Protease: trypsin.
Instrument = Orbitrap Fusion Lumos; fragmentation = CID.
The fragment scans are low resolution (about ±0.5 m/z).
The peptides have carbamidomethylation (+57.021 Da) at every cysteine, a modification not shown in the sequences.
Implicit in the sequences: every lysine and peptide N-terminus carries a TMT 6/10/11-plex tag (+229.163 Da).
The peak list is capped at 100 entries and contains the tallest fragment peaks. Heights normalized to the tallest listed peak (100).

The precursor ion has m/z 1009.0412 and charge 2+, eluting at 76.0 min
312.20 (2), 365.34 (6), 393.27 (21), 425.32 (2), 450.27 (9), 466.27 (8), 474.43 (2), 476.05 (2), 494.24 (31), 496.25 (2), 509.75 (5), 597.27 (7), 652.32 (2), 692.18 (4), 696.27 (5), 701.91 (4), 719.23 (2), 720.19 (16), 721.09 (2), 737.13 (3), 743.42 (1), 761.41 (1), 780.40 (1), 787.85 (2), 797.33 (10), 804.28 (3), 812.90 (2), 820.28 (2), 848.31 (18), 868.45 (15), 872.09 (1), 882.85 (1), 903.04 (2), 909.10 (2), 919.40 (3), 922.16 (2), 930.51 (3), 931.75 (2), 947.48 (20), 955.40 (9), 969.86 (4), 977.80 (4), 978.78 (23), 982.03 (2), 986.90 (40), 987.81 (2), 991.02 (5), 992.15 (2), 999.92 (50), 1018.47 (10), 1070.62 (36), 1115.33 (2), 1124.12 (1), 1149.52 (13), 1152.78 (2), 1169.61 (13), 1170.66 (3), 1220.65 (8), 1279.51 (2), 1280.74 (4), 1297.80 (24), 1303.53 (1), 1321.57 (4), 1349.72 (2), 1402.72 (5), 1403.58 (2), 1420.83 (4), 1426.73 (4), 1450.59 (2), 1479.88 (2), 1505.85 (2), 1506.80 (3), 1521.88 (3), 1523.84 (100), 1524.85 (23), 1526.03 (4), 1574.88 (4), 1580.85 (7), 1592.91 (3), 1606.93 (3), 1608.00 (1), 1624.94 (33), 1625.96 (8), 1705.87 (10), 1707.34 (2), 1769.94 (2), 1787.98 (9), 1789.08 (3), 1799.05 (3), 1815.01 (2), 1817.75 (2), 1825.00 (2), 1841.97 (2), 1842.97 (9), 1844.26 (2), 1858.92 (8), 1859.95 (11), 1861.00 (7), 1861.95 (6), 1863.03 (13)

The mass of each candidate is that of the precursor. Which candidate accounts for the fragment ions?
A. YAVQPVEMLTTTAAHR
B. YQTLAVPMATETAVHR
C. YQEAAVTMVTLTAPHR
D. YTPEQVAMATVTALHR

YTPEQVAMATVTALHR, listed as D. The number of matched b and y ions is 7 for A, 8 for B, 9 for C and 30 for D.

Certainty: very strong, 99%
Peak assignments: 312.20 -> y2, 365.34 -> a1, 393.27 -> b1, 425.32 -> y3, 466.27 -> a2, 494.24 -> b2, 496.25 -> y4, 597.27 -> y5, 696.27 -> y6, 720.19 -> b4, 721.09 -> b4 iso1, 797.33 -> y7, 812.90 -> y15(2+), 820.28 -> a5, 848.31 -> b5, 868.45 -> y8, 919.40 -> a6, 930.51 -> b6-NH3, 947.48 -> b6, 999.92 -> precursor-H2O(2+), 1018.47 -> b7, 1070.62 -> y10, 1149.52 -> b8, 1169.61 -> y11, 1170.66 -> y11 iso1, 1220.65 -> b9, 1279.51 -> y12-H2O, 1280.74 -> y12-NH3, 1297.80 -> y12, 1321.57 -> b10, 1402.72 -> b11-H2O, 1420.83 -> b11, 1426.73 -> y13, 1505.85 -> y14-H2O, 1506.80 -> y14-NH3, 1521.88 -> b12, 1523.84 -> y14, 1524.85 -> y14 iso1, 1574.88 -> b13-H2O, 1592.91 -> b13, 1606.93 -> y15-H2O, 1608.00 -> y15-H2O iso1, 1624.94 -> y15, 1625.96 -> y15 iso1, 1705.87 -> b14, 1815.01 -> a15, 1842.97 -> b15